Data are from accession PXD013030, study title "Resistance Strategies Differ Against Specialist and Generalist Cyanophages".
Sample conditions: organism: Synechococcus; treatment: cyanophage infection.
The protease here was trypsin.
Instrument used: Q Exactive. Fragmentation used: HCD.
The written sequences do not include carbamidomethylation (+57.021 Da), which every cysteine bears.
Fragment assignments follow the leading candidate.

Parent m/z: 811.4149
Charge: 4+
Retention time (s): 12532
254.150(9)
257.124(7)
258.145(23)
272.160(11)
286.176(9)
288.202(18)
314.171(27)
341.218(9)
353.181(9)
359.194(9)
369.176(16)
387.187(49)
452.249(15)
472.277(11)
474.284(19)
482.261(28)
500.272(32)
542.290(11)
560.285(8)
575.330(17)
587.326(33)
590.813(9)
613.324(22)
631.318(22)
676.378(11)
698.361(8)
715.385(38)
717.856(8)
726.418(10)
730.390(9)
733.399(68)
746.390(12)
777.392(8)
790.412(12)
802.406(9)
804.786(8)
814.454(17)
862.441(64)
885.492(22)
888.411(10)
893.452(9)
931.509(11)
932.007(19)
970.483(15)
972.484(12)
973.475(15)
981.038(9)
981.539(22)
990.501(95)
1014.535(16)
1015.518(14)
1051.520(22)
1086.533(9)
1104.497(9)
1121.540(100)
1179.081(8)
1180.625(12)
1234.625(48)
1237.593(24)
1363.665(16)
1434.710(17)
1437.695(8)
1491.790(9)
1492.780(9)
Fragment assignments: 286.176: a3, 314.171: b3, 587.326: y5, 698.361: y6-NH3, 715.385: y6, 777.392: y14-H2O 2+, 814.454: y7, 885.492: y8, 1014.535: y9, 1179.081: y22 2+
Candidates, best first:
1. S[+27.9949]VVTTVVTAADAAGRFPSQNDLEAVQGNIQR (20%)
2. SVVTT[+27.9949]VVTAADAAGRFPSQNDLEAVQGNIQR (5%)
3. SVVT[+27.9949]TVVTAADAAGRFPSQNDLEAVQGNIQR (5%)
4. SVVTTVVT[+27.9949]AADAAGRFPSQNDLEAVQGNIQR (5%)
5. another sequence or form (65%)
Too few site-determining ions to place the modification firmly.